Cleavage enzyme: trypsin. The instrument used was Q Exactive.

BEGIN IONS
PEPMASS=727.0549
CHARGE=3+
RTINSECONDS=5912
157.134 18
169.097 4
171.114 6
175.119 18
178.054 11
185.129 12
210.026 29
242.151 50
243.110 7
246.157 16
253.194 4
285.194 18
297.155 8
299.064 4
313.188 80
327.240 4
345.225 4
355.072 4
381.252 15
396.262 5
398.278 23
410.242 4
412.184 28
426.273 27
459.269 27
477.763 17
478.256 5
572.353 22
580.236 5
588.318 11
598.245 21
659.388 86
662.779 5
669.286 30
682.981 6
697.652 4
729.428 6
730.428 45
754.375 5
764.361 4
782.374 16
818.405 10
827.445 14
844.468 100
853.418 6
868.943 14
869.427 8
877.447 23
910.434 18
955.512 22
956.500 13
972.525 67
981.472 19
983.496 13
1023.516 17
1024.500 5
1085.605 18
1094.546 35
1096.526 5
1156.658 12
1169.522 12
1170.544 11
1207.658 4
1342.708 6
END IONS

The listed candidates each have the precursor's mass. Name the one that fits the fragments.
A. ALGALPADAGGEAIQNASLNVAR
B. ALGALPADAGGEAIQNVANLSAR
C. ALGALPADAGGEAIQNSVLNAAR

A, peptide ALGALPADAGGEAIQNASLNVAR.

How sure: confident
Peak assignments:
- a2, 157.134
- int(PA), 169.097
- int(LG), 171.114
- y1, 175.119
- b2, 185.129
- b3, 242.151
- int(QN), 243.110
- y2, 246.157
- a4, 285.194
- b4, 313.188
- y3, 345.225
- a5, 398.278
- int(PADAG), 412.184
- b5, 426.273
- y4, 459.269
- y9-H2O++, 477.763
- y9-NH3++, 478.256
- y5, 572.353
- y6, 659.388
- y7, 730.428
- y8-NH3, 827.445
- y8, 844.468
- y18-NH3++, 868.943
- y18++, 877.447
- y9, 972.525
- b12, 1023.516
- y10, 1085.605
- b13, 1094.546
- y11, 1156.658
- y13, 1342.708